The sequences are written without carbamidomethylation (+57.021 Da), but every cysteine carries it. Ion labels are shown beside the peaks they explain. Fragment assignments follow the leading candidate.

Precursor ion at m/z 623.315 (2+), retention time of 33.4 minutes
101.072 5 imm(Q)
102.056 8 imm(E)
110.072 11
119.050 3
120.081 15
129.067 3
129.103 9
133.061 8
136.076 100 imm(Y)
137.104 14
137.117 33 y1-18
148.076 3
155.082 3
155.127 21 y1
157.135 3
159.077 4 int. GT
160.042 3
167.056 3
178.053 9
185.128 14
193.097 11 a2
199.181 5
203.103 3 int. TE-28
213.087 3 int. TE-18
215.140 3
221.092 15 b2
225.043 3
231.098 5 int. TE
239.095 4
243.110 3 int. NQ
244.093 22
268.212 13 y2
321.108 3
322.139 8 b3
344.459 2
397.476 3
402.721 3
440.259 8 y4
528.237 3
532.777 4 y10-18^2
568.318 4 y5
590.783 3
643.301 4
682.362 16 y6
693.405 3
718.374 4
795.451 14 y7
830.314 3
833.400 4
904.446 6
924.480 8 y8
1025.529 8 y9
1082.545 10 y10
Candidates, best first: {"YGTELNQGDLK(+8)": "99%"}
Modified residues: a heavy SILAC label on K11 | Calculated mass: 1244.6128 Da | Bond coverage: 9 of 10 | Measured neutral mass: 1244.615 Da | Order not fixed by the main ion series: G8-D9

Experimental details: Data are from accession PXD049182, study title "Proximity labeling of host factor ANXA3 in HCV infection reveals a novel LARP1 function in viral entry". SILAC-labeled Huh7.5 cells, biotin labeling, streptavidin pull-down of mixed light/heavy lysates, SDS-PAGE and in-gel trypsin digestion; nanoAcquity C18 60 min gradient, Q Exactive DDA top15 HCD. Experimental condition: organism: Homo sapiens; hepatitis C virus; strain: Huh7.5; material: cell lysate streptavidin pull-down; extract: biotinylated proteins, streptavidin enrichment, in-gel trypsin digest. Digestion was done with trypsin. The mass spectrometer used was Q Exactive, with HCD as the fragmentation method.